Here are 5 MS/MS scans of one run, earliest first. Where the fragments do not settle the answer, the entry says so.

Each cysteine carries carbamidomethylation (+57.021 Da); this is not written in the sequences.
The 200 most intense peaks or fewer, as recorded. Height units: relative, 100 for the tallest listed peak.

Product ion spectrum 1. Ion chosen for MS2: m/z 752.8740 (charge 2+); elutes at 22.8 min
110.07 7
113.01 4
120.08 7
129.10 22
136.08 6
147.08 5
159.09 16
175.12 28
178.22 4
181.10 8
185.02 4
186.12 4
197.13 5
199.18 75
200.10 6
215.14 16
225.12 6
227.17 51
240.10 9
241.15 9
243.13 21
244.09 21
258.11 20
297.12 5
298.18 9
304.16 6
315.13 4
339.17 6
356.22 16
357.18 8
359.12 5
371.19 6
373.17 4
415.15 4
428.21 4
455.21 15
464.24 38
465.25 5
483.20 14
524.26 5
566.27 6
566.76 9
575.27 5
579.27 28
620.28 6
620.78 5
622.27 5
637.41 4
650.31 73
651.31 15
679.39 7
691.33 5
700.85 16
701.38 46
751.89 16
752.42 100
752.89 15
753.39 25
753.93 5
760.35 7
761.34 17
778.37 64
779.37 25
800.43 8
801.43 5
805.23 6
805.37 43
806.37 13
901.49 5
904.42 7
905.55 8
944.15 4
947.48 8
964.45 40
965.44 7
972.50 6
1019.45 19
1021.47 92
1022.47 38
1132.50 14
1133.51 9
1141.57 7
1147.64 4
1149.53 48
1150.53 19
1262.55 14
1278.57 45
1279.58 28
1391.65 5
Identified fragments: 175.12 y1 | 464.24 y4 | 579.27 y5 | 650.31 y6 | 778.37 y7 | 964.45 y8 | 1021.47 y9 | 1149.53 y10 | 575.27 y10 2+ | 1278.57 y11 | 1391.65 y12 | 227.17 b2 | 356.22 b3 | 760.35 y7-H2O | 761.34 y7-NH3 | 1132.50 y10-NH3 | 566.27 y10-H2O 2+ | 566.76 y10-NH3 2+ | 199.18 a2 | 200.10 internal QA | 215.14 internal LE-CO | 225.12 internal LE-H2O | 240.10 internal EQ-H2O | 243.13 internal LE | 258.11 internal EQ | 297.12 internal EQG-H2O | 315.13 internal EQG | 428.21 internal LEQG | 159.09 immonium W | 465.25 y4 13C | 779.37 y7 13C | 965.44 y8 13C | 1022.47 y9 13C | 1150.53 y10 13C | 1279.58 y11 13C
Peptide matches:
- ILEQGWQADSTTR, probability 99%
PTMs: none | Taxon: Homo sapiens | Neutral mass: 1503.733 Da

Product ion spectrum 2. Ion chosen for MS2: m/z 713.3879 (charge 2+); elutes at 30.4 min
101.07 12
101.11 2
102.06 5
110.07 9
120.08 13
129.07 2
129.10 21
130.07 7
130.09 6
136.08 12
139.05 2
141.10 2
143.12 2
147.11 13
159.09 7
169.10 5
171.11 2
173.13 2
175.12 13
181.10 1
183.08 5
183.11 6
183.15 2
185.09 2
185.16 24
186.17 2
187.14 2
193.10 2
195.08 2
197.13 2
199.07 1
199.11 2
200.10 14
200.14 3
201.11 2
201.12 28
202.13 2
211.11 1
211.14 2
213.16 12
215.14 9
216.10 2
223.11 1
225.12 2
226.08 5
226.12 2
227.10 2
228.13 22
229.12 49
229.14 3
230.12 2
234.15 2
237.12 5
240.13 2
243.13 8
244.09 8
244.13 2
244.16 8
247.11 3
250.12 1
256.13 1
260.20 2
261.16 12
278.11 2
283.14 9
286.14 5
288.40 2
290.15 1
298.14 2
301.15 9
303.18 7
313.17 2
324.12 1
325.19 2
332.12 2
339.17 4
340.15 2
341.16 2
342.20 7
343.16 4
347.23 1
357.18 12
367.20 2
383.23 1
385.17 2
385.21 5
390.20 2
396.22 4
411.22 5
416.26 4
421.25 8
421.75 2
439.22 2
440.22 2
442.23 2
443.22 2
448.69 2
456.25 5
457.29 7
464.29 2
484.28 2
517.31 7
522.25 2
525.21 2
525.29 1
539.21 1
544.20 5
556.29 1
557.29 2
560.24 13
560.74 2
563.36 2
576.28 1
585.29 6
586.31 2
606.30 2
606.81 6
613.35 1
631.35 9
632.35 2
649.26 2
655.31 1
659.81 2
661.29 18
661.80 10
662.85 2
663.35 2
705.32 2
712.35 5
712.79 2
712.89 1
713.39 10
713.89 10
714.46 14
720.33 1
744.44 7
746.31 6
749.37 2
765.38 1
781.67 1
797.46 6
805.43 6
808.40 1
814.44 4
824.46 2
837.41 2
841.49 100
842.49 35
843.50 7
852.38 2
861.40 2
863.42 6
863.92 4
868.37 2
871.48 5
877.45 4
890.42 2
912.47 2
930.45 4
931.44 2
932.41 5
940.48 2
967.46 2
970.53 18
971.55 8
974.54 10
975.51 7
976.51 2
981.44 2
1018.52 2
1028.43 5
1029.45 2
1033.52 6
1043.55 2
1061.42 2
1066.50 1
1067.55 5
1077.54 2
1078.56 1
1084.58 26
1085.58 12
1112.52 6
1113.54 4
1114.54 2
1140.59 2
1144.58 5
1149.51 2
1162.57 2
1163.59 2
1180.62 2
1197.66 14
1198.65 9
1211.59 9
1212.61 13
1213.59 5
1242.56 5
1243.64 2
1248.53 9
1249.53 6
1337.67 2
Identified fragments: 175.12 y1 | 303.18 y2 | 416.26 y3 | 517.31 y4 | 631.35 y5 | 744.44 y6 | 841.49 y7 | 421.25 y7 2+ | 970.53 y8 | 1084.58 y9 | 1197.66 y10 | 229.12 b2 | 342.20 b3 | 456.25 b4 | 585.29 b5 | 613.35 y5-H2O | 824.46 y7-NH3 | 1067.55 y9-NH3 | 1180.62 y10-NH3 | 211.11 b2-H2O | 439.22 b4-NH3 | 201.12 a2 | 713.39 precursor 2+ | 325.19 internal PLN | 357.18 internal Q(deam)LN | 101.07 immonium Q | 102.06 immonium E | 202.13 a2 13C | 230.12 b2 13C | 421.75 y7 2+ 13C | 632.35 y5 13C | 713.89 precursor 2+ 13C | 842.49 y7 13C | 843.50 y7 13C2 | 1085.58 y9 13C
Peptide matches:
- VQ(deam)LNEPLNTLQR, probability 99%
PTMs: deamidation on Q2 | Taxon: Homo sapiens | Neutral mass: 1424.761 Da

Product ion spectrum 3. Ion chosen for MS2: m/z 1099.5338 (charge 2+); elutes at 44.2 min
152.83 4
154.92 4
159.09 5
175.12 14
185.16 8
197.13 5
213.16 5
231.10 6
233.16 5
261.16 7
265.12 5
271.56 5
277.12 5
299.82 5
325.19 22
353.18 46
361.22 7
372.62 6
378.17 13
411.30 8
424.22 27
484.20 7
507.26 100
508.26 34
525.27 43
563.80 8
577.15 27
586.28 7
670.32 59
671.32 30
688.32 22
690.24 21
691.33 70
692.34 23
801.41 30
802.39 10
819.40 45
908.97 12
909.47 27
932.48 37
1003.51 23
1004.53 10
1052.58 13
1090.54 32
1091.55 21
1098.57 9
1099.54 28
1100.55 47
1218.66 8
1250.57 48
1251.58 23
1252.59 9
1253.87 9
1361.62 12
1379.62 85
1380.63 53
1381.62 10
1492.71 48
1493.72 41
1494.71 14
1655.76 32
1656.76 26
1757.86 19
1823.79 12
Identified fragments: 175.12 y1 | 361.22 y3 | 691.33 y6 | 819.40 y7 | 932.48 y8 | 1003.51 y9 | 1090.54 y10 | 1250.57 y11 | 1379.62 y12 | 1492.71 y13 | 1655.76 y14 | 353.18 b4-NH3 | 424.22 b5-NH3 | 525.27 b6-NH3 | 688.32 b7-NH3 | 801.41 b8-NH3 | 1361.62 b13-NH3 | 265.12 internal TY | 692.34 y6 13C | 1091.55 y10 13C | 1251.58 y11 13C | 1252.59 y11 13C2 | 1380.63 y12 13C | 1381.62 y12 13C2 | 1493.72 y13 13C | 1656.76 y14 13C
Peptide matches:
- QIGAATYIECSALQSENSVR selected as M+1, probability 70%
- Q(deam)IGAATYIECSALQSENSVR, probability 20%
Deamidation and a 13C precursor both add about 1 Da.
Taxon: Homo sapiens | Neutral mass: 2197.053 Da (M+1 peak)

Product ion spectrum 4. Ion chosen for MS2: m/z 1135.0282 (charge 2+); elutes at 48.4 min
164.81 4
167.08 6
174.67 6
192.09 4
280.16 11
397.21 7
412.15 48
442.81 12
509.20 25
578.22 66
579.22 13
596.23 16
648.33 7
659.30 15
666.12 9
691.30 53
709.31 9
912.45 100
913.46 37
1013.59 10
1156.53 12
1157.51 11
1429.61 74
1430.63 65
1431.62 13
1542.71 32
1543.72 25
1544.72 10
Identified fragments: 397.21 y3 | 659.30 y5 | 912.45 y8 | 1156.53 y10 | 1429.61 y12 | 1542.71 y13 | 412.15 b4-NH3 | 509.20 b5-NH3 | 596.23 b6-NH3 | 709.31 b7-NH3 | 913.46 y8 13C | 1430.63 y12 13C | 1431.62 y12 13C2 | 1543.72 y13 13C | 1544.72 y13 13C2
Peptide matches:
- QNADPSLISWDEPGVDFYSK selected as M+1, probability 90%
PTMs: none | Taxon: Homo sapiens | Neutral mass: 2268.042 Da (M+1 peak)

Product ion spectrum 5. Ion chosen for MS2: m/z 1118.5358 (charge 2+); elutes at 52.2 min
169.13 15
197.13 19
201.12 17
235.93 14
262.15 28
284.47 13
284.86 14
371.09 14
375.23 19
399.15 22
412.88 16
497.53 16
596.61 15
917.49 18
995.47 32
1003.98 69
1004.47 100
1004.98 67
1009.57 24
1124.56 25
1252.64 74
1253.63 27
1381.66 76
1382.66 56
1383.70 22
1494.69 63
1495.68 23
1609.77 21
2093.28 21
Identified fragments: 262.15 y2 | 375.23 y3 | 1009.57 y8 | 1124.56 y9 | 1252.64 y10 | 1381.66 y11 | 1003.98 y17 2+ | 995.47 y17-NH3 2+ | 201.12 a2 | 169.13 internal VP-CO | 197.13 internal VP | 399.15 internal PDGE | 1253.63 y10 13C | 1382.66 y11 13C
Peptide matches:
- EVPDGENLEQDLCTFLISR selected as M+1, probability 90%
PTMs: only the fixed ones | Taxon: Homo sapiens | Neutral mass: 2235.057 Da (M+1 peak)

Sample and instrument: Sample species: Homo sapiens. Sample conditions: run type: fraction series; strain: MHCC97H; material: cells; health: hepatocellular carcinoma; method: Q Exactive, data-dependent LC-MS/MS; fraction: fraction 4. Note that fragmentation was by HCD.